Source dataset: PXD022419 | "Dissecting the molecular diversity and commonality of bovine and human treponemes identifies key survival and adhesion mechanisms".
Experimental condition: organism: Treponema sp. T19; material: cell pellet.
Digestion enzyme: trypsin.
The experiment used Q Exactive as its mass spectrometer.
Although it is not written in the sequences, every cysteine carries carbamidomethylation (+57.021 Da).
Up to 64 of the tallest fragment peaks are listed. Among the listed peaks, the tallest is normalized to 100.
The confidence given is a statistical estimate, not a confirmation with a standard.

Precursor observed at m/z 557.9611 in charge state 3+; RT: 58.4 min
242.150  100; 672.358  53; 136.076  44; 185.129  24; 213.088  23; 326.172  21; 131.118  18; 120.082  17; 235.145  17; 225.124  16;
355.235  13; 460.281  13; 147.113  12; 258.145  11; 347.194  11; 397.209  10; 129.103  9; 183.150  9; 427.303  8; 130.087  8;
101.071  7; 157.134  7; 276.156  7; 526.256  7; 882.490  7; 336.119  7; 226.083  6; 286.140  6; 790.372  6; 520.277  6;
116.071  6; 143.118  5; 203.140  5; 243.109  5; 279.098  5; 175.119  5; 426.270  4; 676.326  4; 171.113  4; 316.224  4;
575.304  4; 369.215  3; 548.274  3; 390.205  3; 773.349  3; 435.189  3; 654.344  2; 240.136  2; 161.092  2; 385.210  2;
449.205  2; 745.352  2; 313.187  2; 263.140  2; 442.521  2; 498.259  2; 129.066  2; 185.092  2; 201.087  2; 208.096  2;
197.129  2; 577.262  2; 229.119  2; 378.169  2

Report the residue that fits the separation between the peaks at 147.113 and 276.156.
The observed gap, 129.043, agrees with the residue mass of glutamate (E), 129.043.

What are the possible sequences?
VYDGLQNPLPDLAEK
Confidence: near certain
Competing matches: none

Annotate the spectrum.
| m/z | ion |
|---|---|
| 101.071 | Imm-Q |
| 129.103 | y1-H2O |
| 130.087 | y1-NH3 |
| 136.076 | Imm-Y |
| 147.113 | y1 |
| 235.145 | a2 |
| 258.145 | y2-H2O |
| 263.140 | b2 |
| 276.156 | y2 |
| 286.140 | internal DGL |
| 326.172 | internal LPD |
| 336.119 | internal YDG |
| 347.194 | y3 |
| 378.169 | b3 |
| 397.209 | internal PDLA |
| 435.189 | b4 |
| 449.205 | internal YDGL |
| 460.281 | y4 |
| 520.277 | a5 |
| 526.256 | internal PDLAE |
| 548.274 | b5 |
| 575.304 | y5 |
| 654.344 | y6-H2O |
| 672.358 | y6 |
| 676.326 | b6 |
| 773.349 | b7-NH3 |
| 790.372 | b7 |
| 882.490 | y8 |